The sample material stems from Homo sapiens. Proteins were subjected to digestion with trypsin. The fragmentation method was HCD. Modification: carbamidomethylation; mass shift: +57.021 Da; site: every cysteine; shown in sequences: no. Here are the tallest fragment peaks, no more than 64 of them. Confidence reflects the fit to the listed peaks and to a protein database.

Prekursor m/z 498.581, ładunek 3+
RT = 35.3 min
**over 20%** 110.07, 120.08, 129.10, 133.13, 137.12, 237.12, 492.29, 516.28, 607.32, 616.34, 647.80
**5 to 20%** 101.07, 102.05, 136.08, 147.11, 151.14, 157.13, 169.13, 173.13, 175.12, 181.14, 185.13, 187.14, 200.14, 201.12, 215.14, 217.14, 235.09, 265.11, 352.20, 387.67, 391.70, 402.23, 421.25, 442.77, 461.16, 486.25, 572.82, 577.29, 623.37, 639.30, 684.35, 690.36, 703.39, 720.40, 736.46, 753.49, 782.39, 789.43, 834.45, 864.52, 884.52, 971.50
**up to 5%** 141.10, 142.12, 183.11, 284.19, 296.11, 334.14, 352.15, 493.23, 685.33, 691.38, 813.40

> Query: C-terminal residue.
Arginine (R)

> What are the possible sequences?
1) AKCYHNLDAFVR	99%

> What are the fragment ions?
- 110.07: imm H
- 120.08: imm F
- 136.08: imm Y
- 175.12: y1
- 183.11: b2-NH3
- 200.14: b2
- 334.14: int(DAF)
- 387.67: b6 2+
- 421.25: y3
- 461.16: int(CYH)
- 486.25: y8 2+
- 492.29: y4
- 607.32: y5
- 647.80: y10 2+
- 720.40: y6
- 834.45: y7
- 971.50: y8

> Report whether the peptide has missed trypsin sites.
1, on the C-terminal side of K2.